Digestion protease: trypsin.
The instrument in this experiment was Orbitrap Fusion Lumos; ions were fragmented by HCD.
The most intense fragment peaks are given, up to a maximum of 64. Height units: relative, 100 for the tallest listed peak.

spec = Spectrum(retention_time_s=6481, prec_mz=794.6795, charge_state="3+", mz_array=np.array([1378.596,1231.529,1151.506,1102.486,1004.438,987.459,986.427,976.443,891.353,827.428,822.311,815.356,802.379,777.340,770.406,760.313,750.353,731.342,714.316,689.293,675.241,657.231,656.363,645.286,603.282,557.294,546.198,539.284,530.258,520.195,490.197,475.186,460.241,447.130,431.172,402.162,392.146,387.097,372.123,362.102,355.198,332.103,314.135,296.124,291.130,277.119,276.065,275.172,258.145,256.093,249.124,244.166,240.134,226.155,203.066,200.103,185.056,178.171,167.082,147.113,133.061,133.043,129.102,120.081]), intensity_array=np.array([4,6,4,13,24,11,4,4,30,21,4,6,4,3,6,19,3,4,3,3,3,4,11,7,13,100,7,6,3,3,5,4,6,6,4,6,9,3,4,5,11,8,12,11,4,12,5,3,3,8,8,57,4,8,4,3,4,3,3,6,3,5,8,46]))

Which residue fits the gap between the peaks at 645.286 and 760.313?
The residue mass of aspartate (D) is 115.027, which matches the gap of 115.027.

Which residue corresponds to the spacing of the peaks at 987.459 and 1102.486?
The two peaks differ by 115.027; this matches aspartate (D), residue mass 115.027.

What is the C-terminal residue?
Residue: lysine (K).

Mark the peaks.
147.113  y1 +K
244.166  y2 +P
460.241  y4 +SE
557.294  y5 +P
656.363  y6 +V
770.406  y7 +N
827.428  y8 +G
987.459  y9 +C[Carbamidomethyl]
1102.486  y10 +D
1231.529  y11 +E
1378.596  y12 +F
203.066  b2 +DS
402.162  b4 +AQ
530.258  b5 +K
645.286  b6 +D
760.313  b7 +D
891.353  b8 +M
1004.438  b9 +I
1151.506  b10 +F
129.102  y1-H2O
226.155  y2-H2O
355.198  y3-H2O
539.284  y5-H2O
185.056  b2-H2O
256.093  b3-H2O
986.427  b9-H2O
689.293  b12-H2O 2+
976.443  a9
200.103  internal AQ
249.124  internal FE-CO
276.065  internal DC[Carbamidomethyl]
277.119  internal FE
296.124  internal PSE-H2O
314.135  internal PSE
332.103  internal C[Carbamidomethyl]GN
362.102  internal DDM
392.146  internal FED
431.172  internal C[Carbamidomethyl]GNV
447.130  internal DC[Carbamidomethyl]GN
475.186  internal DDMI
490.197  internal KDDM
120.081  immonium F
133.043  immonium C(cam)

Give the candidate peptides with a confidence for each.
DSAQKDDMIFEDC[Carbamidomethyl]GNVPSEPK (confidence 0.99)